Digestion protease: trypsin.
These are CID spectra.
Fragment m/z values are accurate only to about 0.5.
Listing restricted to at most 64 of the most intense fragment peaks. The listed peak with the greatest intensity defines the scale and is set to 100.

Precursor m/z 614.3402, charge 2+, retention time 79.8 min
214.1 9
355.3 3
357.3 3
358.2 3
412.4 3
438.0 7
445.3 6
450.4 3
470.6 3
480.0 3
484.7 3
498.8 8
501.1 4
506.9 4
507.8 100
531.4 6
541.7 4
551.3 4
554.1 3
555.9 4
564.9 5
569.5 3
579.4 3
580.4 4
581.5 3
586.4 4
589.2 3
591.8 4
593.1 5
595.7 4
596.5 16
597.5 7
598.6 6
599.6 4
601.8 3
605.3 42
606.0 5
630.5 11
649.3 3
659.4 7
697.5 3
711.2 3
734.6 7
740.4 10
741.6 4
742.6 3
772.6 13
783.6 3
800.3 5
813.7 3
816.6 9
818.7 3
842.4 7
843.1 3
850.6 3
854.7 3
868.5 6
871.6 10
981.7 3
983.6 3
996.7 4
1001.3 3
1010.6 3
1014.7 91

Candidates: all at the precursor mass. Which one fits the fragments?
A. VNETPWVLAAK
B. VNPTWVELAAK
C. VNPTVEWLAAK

Candidate B. Compare the matched b and y ions: 7 for A, 11 for B and 7 for C.

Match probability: 0.99
Annotation:
531.4,y5
630.5,y6
816.6,y7
1014.7,y9
507.8,y9(2+)
214.1,b2
412.4,b4
697.5,b6
1010.6,b9
996.7,y9-H2O
498.8,y9-H2O(2+)
580.4,b5-H2O
605.3,p-H2O(2+)